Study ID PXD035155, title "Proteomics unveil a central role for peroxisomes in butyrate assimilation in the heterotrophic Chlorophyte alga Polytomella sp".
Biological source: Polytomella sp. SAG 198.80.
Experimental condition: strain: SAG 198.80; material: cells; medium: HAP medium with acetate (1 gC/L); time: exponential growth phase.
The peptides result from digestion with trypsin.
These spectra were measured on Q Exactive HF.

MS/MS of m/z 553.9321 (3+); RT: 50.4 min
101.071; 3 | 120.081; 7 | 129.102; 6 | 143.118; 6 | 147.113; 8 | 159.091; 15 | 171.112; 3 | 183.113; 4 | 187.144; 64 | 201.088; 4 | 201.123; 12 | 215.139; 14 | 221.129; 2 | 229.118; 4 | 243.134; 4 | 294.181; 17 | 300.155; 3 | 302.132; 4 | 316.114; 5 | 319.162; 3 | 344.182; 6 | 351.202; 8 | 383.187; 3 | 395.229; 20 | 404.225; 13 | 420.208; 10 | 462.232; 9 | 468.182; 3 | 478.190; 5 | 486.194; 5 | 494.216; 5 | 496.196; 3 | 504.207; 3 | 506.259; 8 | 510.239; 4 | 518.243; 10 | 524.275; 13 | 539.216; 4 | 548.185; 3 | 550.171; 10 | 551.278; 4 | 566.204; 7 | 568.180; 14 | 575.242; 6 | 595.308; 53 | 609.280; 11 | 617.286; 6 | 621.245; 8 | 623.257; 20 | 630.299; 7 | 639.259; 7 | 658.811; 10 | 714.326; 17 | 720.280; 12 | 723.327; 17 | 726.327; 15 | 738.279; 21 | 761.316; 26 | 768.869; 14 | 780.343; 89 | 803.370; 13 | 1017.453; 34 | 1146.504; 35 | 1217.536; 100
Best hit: TLEVAEDVWAETFK plus a sodium ion in place of a proton (+21.982 Da), site not determined (prob. 0.90)
Observed mass: 1658.774 Da
Interpreted peaks:
101.071; 3 ? | 120.081; 7 Imm-F | 129.102; 6 y1-H2O | 143.118; 6 internal-VA-CO | 147.113; 8 y1 | 159.091; 15 Imm-W | 171.112; 3 internal-VA | 183.113; 4 ? | 187.144; 64 a2 | 201.088; 4 internal-AE | 201.123; 12 internal-EV-CO | 215.139; 14 b2 | 221.129; 2 ? | 229.118; 4 internal-EV | 243.134; 4 internal-LE | 294.181; 17 y2 | 300.155; 3 internal-EVA | 302.132; 4 ? | 316.114; 5 ? | 319.162; 3 ? | 344.182; 6 b3 | 351.202; 8 ? | 383.187; 3 ? | 395.229; 20 y3 | 404.225; 13 ? | 420.208; 10 ? | 462.232; 9 ? | 468.182; 3 ? | 478.190; 5 ? | 486.194; 5 ? | 494.216; 5 ? | 496.196; 3 ? | 504.207; 3 ? | 506.259; 8 y4-H2O | 510.239; 4 ? | 518.243; 10 ? | 524.275; 13 y4 | 539.216; 4 ? | 548.185; 3 ? | 550.171; 10 ? | 551.278; 4 ? | 566.204; 7 ? | 568.180; 14 ? | 575.242; 6 ? | 595.308; 53 y5 | 609.280; 11 y10²⁺ | 617.286; 6 ? | 621.245; 8 ? | 623.257; 20 ? | 630.299; 7 ? | 639.259; 7 ? | 658.811; 10 y11²⁺ | 714.326; 17 y12-H2O²⁺ | 720.280; 12 ? | 723.327; 17 y12²⁺ | 726.327; 15 ? | 738.279; 21 ? | 761.316; 26 ? | 768.869; 14 ? | 780.343; 89 b7 | 803.370; 13 ? | 1017.453; 34 y8 | 1146.504; 35 y9 | 1217.536; 100 y10